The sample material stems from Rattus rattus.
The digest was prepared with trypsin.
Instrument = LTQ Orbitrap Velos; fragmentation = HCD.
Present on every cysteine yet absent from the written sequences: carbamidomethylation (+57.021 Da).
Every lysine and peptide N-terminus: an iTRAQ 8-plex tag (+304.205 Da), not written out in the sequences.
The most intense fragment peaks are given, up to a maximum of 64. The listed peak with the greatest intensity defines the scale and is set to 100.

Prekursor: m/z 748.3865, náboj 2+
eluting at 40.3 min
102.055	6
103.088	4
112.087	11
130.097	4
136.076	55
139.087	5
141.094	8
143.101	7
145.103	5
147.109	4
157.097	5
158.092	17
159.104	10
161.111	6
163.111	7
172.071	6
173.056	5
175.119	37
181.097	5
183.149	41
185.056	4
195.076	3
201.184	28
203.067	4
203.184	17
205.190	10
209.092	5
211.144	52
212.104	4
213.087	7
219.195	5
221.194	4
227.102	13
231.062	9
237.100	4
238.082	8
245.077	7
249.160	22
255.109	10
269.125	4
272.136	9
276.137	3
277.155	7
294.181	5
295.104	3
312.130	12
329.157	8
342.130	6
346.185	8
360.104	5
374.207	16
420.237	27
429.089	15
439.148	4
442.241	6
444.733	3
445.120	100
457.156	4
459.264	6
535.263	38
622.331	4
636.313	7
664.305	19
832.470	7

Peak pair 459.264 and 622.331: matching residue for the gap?
That is a gap of 163.067, so it matches tyrosine (Y) (residue mass 163.063).

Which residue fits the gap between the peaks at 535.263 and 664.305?
The gap is 129.042, which matches glutamate (E), residue mass 129.043.

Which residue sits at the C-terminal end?
R (arginine).

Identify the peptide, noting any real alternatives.
DDEPLYIGNR
Reliability: firm

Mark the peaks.
136.08 imm. Y; 535.26 b2; 175.12 y1; 420.24 b1; 664.31 b3; 158.09 y1-NH3; 374.21 int PLY; 112.09 imm. R-NH3; 272.14 y2-NH3; 329.16 y3-NH3; 346.19 y3; 832.47 y7; 636.31 a3; 342.13 int DEP; 102.06 imm. E; 442.24 y4-NH3; 459.26 y4; 622.33 y5

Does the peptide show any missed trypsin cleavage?
No, none.

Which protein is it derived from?
Neurofascin (Nfasc, P97685, Rattus norvegicus), residues 560 to 569.

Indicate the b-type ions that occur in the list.
b1, b2 and b3.